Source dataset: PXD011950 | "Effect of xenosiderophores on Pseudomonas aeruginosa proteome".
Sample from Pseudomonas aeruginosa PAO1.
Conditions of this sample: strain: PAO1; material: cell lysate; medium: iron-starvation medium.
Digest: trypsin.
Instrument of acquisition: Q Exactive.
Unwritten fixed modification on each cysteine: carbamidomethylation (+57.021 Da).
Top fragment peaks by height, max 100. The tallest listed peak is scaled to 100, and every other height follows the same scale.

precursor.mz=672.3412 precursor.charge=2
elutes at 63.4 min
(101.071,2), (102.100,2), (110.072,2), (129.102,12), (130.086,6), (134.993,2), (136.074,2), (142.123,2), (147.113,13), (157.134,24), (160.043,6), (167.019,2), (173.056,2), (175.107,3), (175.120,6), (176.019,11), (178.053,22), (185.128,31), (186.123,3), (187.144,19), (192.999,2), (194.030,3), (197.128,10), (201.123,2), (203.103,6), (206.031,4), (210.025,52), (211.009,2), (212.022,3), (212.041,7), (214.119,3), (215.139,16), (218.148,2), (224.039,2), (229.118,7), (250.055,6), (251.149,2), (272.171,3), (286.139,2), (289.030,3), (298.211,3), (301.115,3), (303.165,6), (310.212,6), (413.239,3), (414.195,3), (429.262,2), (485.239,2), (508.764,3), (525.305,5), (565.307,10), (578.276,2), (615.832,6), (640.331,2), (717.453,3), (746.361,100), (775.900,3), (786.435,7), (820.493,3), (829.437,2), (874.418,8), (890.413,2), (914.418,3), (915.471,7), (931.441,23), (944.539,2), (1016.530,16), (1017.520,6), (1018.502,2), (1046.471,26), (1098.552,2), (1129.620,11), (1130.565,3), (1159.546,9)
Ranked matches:
1. ALLN(+0.98)GQPACATAR (almost certain)
Precursor mass error: +1.1 ppm; Matched intensity: 41%; Bond coverage: 7 of 12; Protein: Pyochelin synthetase PchE (pchE, G3XCV2); Protein positions: 542-554; Taxon: Pseudomonas aeruginosa
Fragment annotation: y1 +R = 175.12 | y5 = 578.28 | y7 +PA = 746.36 | y8 +Q = 874.42 | y9 +G = 931.44 | y10 +N(+0.98) = 1046.47 | y11 +L = 1159.55 | b2 +AL = 185.13 | b3 +L = 298.21 | b4 +N(+0.98) = 413.24 | y9-NH3 = 914.42 | a2 = 157.13 | int LN(+0.98)G = 286.14 | int N(+0.98)GQ = 301.12 | int LN(+0.98)GQ = 414.20 | immonium Q = 101.07